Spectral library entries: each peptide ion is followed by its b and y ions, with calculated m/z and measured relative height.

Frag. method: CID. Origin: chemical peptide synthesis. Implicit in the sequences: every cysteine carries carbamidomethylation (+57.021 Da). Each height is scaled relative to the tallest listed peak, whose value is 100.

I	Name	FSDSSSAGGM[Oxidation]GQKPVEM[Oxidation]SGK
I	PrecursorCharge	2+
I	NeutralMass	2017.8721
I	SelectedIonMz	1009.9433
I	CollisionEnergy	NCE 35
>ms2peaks
438.2017  8 = y4,
567.2443  17 = y5,
704.8316  8 = y14 2+,
748.3476  8 = y15 2+,
763.3655  100 = y7,
791.8636  8 = y16 2+,
835.3796  67 = y17 2+,
891.4604  42 = y8,
892.8931  17 = y18 2+,
943.3462  8 = b10,
1076.5405  25 = y10,
1128.4263  25 = b12,
1223.5759  8 = y11,
1256.5212  33 = b13,
1280.5973  17 = y12,
1337.6188  33 = y13,
1408.6559  8 = y14,
1452.6423  17 = b15,
1581.6849  17 = b16,
1728.7203  8 = b17
END

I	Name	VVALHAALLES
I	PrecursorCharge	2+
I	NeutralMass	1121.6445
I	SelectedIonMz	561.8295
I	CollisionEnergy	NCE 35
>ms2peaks
199.1441  7 = b2,
235.0925  9 = y2,
270.1812  1 = b3,
348.1765  12 = y3,
444.7869  10 = b9 2+,
461.2606  8 = y4,
462.7611  3 = y9 2+,
509.3082  100 = b10 2+,
512.2953  1 = y10 2+,
520.3242  3 = b5,
532.2977  1 = y5,
591.3613  2 = b6,
603.3348  1 = y6,
662.3984  16 = b7,
740.3937  2 = y7,
775.4825  40 = b8,
853.4778  2 = y8,
888.5665  60 = b9,
924.5149  16 = y9,
1017.6091  5 = b10
END

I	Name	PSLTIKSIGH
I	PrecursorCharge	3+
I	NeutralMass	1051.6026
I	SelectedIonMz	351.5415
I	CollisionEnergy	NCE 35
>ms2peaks
156.0768  23 = y1,
185.0921  9 = b2,
207.1108  6 = y4 2+,
213.0982  22 = y2,
271.1583  12 = y5 2+,
298.1761  5 = b3,
320.7050  6 = b6 2+,
326.1823  9 = y3,
327.7003  6 = y6 2+,
364.2211  3 = b7 2+,
378.2242  14 = y7 2+,
399.2238  20 = b4,
413.2143  80 = y4,
434.7662  30 = y8 2+,
449.2738  5 = b9 2+,
478.2822  100 = y9 2+,
512.3079  11 = b5,
541.3093  12 = y5,
640.4028  5 = b6,
654.3933  5 = y6,
755.4410  5 = y7
END